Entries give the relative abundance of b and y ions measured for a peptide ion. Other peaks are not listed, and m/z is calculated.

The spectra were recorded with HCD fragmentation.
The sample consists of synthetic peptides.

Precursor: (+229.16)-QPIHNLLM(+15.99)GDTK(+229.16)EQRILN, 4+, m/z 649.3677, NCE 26
353.216 ... 556 <b4^2>
410.237 ... 1000 <b5^2>
466.779 ... 889 <b6^2>
523.321 ... 333 <b7^2>
568.366 ... 222 <b3>
596.839 ... 111 <b8^2>
615.872 ... 222 <y8^2>
701.896 ... 222 <y10^2>
775.414 ... 333 <y11^2>
831.956 ... 333 <y12^2>
945.519 ... 111 <y14^2>

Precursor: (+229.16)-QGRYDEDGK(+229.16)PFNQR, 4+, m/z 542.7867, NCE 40
120.081 ... 66 <imm. F>
175.119 ... 583 <y1>
286.179 ... 253 <b3^2>
303.178 ... 77 <y2>
331.174 ... 77 <y5^2>
358.229 ... 176 <b1>
367.711 ... 33 <b4^2>
415.250 ... 99 <b2>
417.220 ... 110 <y3>
425.224 ... 1000 <b5^2>
489.746 ... 165 <b6^2>
503.268 ... 604 <b9^3>
509.803 ... 33 <y6^2>
533.265 ... 22 <y11^3>
535.619 ... 22 <b10^3>
538.314 ... 912 <y7^2>
547.259 ... 780 <b7^2>
564.289 ... 121 <y4>
575.770 ... 77 <b8^2>
584.642 ... 99 <b11^3>
595.828 ... 220 <y8^2>
604.306 ... 66 <y13^3>
622.656 ... 187 <b12^3>
660.349 ... 396 <y9^2>
661.342 ... 868 <y5>
665.343 ... 275 <b13^3>
717.862 ... 187 <y10^2>
734.415 ... 22 <b4>
754.399 ... 22 <b9^2>
799.394 ... 143 <y11^2>
849.442 ... 33 <b5>
876.459 ... 33 <b11^2>
905.955 ... 22 <y13^2>
1093.511 ... 77 <b7>
1150.533 ... 66 <b8>

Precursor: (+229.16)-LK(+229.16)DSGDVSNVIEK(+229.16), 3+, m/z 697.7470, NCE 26
376.276 ... 118 <y1>
408.273 ... 471 <b3^2>
505.318 ... 294 <y2>
537.813 ... 647 <b6^2>
587.348 ... 265 <b7^2>
618.402 ... 441 <y3>
630.864 ... 206 <b8^2>
687.885 ... 529 <b9^2>
717.471 ... 88 <y4>
737.419 ... 1000 <b10^2>
793.961 ... 382 <b11^2>
831.514 ... 88 <y5>
858.483 ... 147 <b12^2>
918.546 ... 118 <y6>
1017.614 ... 177 <y7>
1276.695 ... 147 <y10>

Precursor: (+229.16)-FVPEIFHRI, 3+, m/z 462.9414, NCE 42
213.135 ... 60 <y3^2>
286.669 ... 30 <y4^2>
288.203 ... 90 <y2>
377.239 ... 830 <b1>
425.262 ... 230 <y3>
476.307 ... 1000 <b2>
572.330 ... 410 <y4>
685.414 ... 120 <y5>
702.402 ... 250 <b4>
814.457 ... 60 <y6>
911.510 ... 20 <y7>

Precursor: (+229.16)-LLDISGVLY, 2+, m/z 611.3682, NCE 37
182.081 ... 110 <y1>
295.165 ... 100 <y2>
343.254 ... 70 <b1>
456.338 ... 60 <b2>
571.365 ... 380 <b3>
684.449 ... 130 <b4>
771.481 ... 140 <b5>
828.503 ... 1000 <b6>
927.571 ... 330 <b7>
1040.655 ... 30 <b8>

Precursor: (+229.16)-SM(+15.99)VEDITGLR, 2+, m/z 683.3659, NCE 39
175.119 ... 650 <y1>
288.203 ... 70 <y2>
317.202 ... 260 <b1>
345.224 ... 130 <y3>
446.272 ... 70 <y4>
464.238 ... 50 <b2>
559.356 ... 1000 <y5>
563.306 ... 40 <b3>
674.383 ... 230 <y6>
692.349 ... 30 <b4>
803.426 ... 100 <y7>
807.376 ... 210 <b5>
902.494 ... 110 <y8>
920.460 ... 20 <b6>
1021.507 ... 10 <b7>
1078.529 ... 30 <b8>
1191.613 ... 20 <b9>

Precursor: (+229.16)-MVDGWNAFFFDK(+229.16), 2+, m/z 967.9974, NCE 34
361.211 ... 400 <b1>
376.276 ... 1000 <y1>
460.279 ... 250 <b2>
491.303 ... 180 <y2>
575.306 ... 970 <b3>
632.328 ... 130 <b4>
638.371 ... 200 <y3>
785.440 ... 200 <y4>
818.407 ... 130 <b5>
1117.588 ... 110 <y7>
1150.555 ... 110 <b8>
1297.624 ... 60 <b9>
1303.667 ... 30 <y8>
1360.689 ... 200 <y9>
1444.692 ... 20 <b10>
1475.716 ... 50 <y10>
1559.719 ... 70 <b11>
1574.784 ... 30 <y11>

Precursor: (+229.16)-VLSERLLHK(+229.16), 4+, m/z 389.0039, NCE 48
257.171 ... 150 <y2^2>
313.713 ... 10 <y3^2>
329.239 ... 790 <b1>
376.276 ... 1000 <y1>
407.753 ... 860 <b5^2>
442.323 ... 300 <b2>
464.295 ... 80 <b6^2>
513.335 ... 160 <y2>
520.837 ... 10 <b7^2>
529.355 ... 200 <b3>
556.343 ... 20 <y7^2>
626.419 ... 30 <y3>
658.397 ... 190 <b4>

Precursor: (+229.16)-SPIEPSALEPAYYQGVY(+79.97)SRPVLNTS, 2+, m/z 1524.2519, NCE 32
317.202 ... 440 <b1>
527.339 ... 210 <b3>
630.346 ... 50 <y6>
656.382 ... 1000 <b4>
753.434 ... 40 <b5>
786.447 ... 20 <y7>
840.466 ... 70 <b6>
873.479 ... 40 <y8>
911.504 ... 130 <b7>
947.940 ... 10 <y16^2>
1024.588 ... 180 <b8>
1116.509 ... 50 <y9>
1153.630 ... 410 <b9>
1196.565 ... 40 <y21^2>
1209.583 ... 40 <b19^2>
1272.598 ... 70 <y11>
1307.643 ... 30 <b21^2>
1321.720 ... 30 <b11>
1366.154 ... 50 <y24^2>
1421.207 ... 30 <b23^2>
1484.783 ... 170 <b12>
1563.720 ... 30 <y13>
1726.784 ... 20 <y14>
1775.905 ... 20 <b14>
1894.874 ... 40 <y16>

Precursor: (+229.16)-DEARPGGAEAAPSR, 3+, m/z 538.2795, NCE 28
175.119 ... 420 <y1>
345.197 ... 190 <b1>
351.193 ... 840 <b4^2>
359.204 ... 110 <y3>
428.230 ... 20 <b6^2>
430.241 ... 60 <y4>
456.730 ... 260 <y10^2>
474.240 ... 440 <b2>
492.259 ... 50 <b8^2>
501.278 ... 260 <y5>
534.781 ... 90 <y11^2>
545.277 ... 60 <b3>
556.780 ... 340 <b9^2>
570.299 ... 1000 <y12^2>
592.299 ... 150 <b10^2>
627.817 ... 640 <b11^2>
630.321 ... 90 <y6>
634.821 ... 170 <y13^2>
701.358 ... 40 <y7>
719.860 ... 390 <b13^2>
758.379 ... 40 <y8>
815.401 ... 30 <y9>
912.453 ... 200 <y10>